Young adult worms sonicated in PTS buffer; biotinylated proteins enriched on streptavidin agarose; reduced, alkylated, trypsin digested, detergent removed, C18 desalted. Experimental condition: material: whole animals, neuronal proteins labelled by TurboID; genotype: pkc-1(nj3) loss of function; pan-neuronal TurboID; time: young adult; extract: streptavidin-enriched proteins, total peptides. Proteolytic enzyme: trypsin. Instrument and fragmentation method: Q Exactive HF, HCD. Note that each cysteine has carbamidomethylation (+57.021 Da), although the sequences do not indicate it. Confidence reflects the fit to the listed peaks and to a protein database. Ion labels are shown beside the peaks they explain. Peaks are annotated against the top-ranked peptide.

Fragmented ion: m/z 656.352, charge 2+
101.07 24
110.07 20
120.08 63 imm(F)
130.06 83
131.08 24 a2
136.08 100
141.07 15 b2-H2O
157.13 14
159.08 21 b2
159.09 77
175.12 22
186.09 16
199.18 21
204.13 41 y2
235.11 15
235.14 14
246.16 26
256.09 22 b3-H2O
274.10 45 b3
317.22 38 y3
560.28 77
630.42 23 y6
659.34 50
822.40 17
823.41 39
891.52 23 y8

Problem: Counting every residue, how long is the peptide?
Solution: The peptide is 12 residues long.

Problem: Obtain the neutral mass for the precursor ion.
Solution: Neutral mass = 2 × (m/z − 1.00728) = 1310.689 Da.

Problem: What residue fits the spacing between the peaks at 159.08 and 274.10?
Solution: The observed gap, 115.02, agrees with the residue mass of aspartate (D), 115.03.

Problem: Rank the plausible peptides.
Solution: ASDFNFLTVLGK
Certainty: 99%

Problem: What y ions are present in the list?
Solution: y2, y3, y6 and y8.